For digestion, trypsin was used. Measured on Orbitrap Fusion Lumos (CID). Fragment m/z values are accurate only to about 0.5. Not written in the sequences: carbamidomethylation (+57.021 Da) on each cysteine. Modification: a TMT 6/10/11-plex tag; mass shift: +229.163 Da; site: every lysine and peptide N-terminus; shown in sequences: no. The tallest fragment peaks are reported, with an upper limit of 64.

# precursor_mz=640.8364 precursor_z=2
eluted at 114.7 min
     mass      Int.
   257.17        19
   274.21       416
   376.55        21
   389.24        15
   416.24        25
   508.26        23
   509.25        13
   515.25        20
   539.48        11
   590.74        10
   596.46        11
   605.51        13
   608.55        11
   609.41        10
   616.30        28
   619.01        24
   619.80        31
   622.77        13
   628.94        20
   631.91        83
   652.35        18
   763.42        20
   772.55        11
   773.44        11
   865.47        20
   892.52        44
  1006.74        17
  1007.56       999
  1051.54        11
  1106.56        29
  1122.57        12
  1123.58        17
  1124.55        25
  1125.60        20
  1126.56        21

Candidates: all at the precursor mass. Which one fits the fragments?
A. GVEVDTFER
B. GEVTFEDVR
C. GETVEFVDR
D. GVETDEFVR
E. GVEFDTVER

Choice B (GEVTFEDVR). How many b and y ions does each candidate match? 2 for A, 10 for B, 6 for C, 5 for D and 3 for E.

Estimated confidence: 99%
Fragment annotation: 274.21 y2; 389.24 y3; 416.24 b2; 515.25 b3; 616.30 b4; 631.91 precursor-H2O(2+); 763.42 b5; 865.47 y7; 892.52 b6; 1007.56 b7; 1106.56 b8